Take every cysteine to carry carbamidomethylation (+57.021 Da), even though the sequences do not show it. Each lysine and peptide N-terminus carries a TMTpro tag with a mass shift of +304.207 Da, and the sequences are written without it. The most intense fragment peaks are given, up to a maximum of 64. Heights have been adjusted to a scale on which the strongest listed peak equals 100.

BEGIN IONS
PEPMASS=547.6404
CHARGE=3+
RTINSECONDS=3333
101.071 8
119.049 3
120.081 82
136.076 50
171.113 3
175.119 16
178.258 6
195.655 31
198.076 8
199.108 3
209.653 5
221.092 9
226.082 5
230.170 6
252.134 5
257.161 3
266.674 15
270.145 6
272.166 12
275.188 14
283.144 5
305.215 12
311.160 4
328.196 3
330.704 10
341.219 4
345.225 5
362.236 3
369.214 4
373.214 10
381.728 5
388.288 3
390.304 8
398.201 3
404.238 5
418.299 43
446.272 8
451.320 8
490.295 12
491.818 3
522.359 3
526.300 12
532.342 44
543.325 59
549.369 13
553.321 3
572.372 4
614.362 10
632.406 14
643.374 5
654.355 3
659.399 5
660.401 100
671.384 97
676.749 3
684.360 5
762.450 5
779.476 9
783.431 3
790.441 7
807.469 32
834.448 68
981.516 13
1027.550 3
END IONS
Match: INQFYGAPTAVR - 0.99
Chemical formula: C69[13C]7H118N18[15N]2O20
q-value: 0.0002
Peak assignments: 101.071 imm. Q, 120.081 imm. F, 136.076 imm. Y, 171.113 internal AV, 175.119 y1, 199.108 internal PT, 221.092 internal YG, 252.134 internal APT-H2O, 257.161 y2-NH3, 270.145 internal APT, 272.166 y5++, 305.215 intact tag, 328.196 y3-NH3, 345.225 y3, 369.214 internal PTAV, 390.304 a1, 418.299 b1, 446.272 y4, 526.300 y5-NH3, 532.342 b2, 543.325 y5, 614.362 y6, 632.406 a3, 643.374 b3-NH3, 654.355 y7-NH3, 660.401 b3, 671.384 y7, 779.476 a4, 790.441 b4-NH3, 807.469 b4, 834.448 y8, 981.516 y9, 1027.550 b6

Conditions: The sample analysed here came from Mus musculus. The protease used was trypsin. Which instrument and fragmentation? Orbitrap Fusion Lumos and HCD.